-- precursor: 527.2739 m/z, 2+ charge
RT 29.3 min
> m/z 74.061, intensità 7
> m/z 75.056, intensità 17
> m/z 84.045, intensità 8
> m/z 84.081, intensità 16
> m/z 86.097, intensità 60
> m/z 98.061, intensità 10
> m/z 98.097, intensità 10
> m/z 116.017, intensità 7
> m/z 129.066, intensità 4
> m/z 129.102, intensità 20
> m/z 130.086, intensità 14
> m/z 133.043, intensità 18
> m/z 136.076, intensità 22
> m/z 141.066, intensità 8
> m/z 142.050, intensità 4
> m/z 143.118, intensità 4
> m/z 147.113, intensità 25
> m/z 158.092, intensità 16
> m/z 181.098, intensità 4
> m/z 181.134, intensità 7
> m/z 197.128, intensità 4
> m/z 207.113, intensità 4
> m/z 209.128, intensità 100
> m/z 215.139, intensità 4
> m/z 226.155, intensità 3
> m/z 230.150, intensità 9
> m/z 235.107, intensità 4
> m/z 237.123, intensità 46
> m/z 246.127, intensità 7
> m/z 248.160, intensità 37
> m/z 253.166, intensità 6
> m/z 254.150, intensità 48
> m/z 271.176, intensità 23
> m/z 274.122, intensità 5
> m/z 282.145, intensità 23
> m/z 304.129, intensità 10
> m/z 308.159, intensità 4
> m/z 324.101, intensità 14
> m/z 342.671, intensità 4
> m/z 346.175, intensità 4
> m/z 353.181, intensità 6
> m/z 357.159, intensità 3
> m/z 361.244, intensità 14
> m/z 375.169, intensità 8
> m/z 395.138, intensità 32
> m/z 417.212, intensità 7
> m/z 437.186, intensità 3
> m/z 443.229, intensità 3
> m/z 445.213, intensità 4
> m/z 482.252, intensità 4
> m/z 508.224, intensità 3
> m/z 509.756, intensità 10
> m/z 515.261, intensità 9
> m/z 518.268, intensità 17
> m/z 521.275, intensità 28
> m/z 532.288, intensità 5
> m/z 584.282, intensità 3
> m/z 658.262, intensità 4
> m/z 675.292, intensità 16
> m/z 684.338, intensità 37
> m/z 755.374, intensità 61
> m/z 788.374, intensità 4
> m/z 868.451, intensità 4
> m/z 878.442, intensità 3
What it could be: {"[Carbamidomethyl]-QIAYC[Carbamidomethyl]ITK": "70%"}
Measured neutral mass: 1052.533 Da
Explained peaks: 147.113 -> y1+ +K; 248.160 -> y2+ +T; 361.244 -> y3+ +I; 521.275 -> y4+ +C[Carbamidomethyl]; 684.338 -> y5+ +Y; 342.671 -> y5++; 755.374 -> y6+ +A; 868.451 -> y7+ +I; 129.102 -> y1-H2O+; 130.086 -> y1-NH3+; 230.150 -> y2-H2O+; 282.145 -> b2-NH3+; 353.181 -> b3-NH3+; 515.261 -> b4-H2O+; 675.292 -> b5-H2O+; 788.374 -> b6-H2O+; 158.092 -> a1+; 271.176 -> a2+; 518.268 -> p-H2O++; 197.128 -> internal IT-H2O; 207.113 -> internal AY-CO; 215.139 -> internal IT; 235.107 -> internal AY; 246.127 -> internal C[Carbamidomethyl]I-CO; 274.122 -> internal C[Carbamidomethyl]I; 324.101 -> internal YC[Carbamidomethyl]; 357.159 -> internal C[Carbamidomethyl]IT-H2O; 375.169 -> internal C[Carbamidomethyl]IT; 395.138 -> internal AYC[Carbamidomethyl]; 437.186 -> internal YC[Carbamidomethyl]I; 508.224 -> internal IAYC[Carbamidomethyl]; 74.061 -> immonium T; 84.045 -> immonium Q-NH3; 84.081 -> immonium K-NH3; 86.097 -> immonium L/I; 133.043 -> immonium C(cam); 136.076 -> immonium Y

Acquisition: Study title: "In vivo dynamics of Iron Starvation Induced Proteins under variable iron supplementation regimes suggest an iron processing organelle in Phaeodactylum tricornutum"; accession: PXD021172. The analysed material came from Phaeodactylum tricornutum. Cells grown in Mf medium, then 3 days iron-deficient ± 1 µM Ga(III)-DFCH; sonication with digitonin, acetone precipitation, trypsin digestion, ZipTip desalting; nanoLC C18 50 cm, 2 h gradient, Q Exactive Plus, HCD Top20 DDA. Proteolysis: trypsin. The mass spectrometer used for acquisition was Q Exactive Plus.